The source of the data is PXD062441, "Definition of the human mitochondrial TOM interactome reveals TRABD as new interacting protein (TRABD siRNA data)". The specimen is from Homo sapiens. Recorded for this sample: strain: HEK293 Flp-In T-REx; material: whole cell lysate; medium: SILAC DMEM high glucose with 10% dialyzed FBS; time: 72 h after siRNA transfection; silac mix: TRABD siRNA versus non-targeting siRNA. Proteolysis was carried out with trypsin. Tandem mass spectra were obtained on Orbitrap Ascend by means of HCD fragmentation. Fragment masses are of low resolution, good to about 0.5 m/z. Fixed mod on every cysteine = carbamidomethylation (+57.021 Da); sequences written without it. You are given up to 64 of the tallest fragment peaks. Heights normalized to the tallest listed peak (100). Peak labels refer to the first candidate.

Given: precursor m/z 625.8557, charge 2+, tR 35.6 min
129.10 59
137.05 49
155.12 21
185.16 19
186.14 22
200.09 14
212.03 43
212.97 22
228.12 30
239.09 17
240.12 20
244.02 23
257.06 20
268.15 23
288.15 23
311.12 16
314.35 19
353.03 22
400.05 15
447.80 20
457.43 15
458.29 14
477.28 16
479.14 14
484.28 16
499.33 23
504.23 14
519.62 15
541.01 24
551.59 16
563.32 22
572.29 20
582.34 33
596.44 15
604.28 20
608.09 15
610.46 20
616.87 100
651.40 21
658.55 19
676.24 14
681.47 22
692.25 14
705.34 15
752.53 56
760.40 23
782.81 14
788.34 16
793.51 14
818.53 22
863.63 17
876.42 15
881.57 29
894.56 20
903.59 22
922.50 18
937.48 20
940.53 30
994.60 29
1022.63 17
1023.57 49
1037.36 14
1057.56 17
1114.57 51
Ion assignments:
155.12	y1
212.03	y2
311.12	y3
658.55	y6
903.59	y9
1057.56	y11
1114.57	y12
793.51	b9
940.53	b10
137.05	y1-H2O
922.50	b10-H2O
1022.63	b11-NH3
616.87	parent-H2O^2
Potential peptides:
* K[Label:13C(6)15N(2)]GGPGSTLSFVGK[Label:13C(6)15N(2)], firm
Mods: a heavy SILAC label on K1 and a heavy SILAC label on K13 | Formula: C43[13C]12H91N11[15N]4O17 | Explained intensity: 28% | Backbone bonds with an ion: 8 of 12 | From protein: Telomerase RNA component interacting RNase (TRIR, Q9BQ61)